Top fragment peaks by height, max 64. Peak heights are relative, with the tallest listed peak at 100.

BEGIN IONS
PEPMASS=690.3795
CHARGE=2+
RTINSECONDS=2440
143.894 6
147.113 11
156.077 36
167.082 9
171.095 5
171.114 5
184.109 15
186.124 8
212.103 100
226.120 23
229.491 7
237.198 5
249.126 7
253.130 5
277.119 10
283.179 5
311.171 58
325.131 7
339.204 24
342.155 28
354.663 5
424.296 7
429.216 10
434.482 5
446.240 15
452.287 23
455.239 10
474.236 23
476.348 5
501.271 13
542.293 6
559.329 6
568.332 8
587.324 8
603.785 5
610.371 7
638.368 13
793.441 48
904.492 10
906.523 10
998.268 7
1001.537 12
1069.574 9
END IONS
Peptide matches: {"PNVYLPQILWH": "confident, 99%"}
Modifications: none | Theoretical neutral mass: 1378.7398 Da | Bonds covered: 8 of 10 | Cleavage: one end was not made by the enzyme
Peak labels:
y1	156.077
a2	184.109
b2	212.103
int PQ	226.120
a3	283.179
b3	311.171
int LPQ	339.204
y2	342.155
a4	446.240
int LPQI	452.287
y3	455.239
b4	474.236
a5	559.329
y4	568.332
b5	587.324
int PQILW	638.368
y6	793.441
y7	906.523
y8	1069.574

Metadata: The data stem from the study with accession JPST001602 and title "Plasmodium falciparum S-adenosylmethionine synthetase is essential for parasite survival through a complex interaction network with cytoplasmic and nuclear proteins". Enzyme: trypsin. Precursors were fragmented using HCD.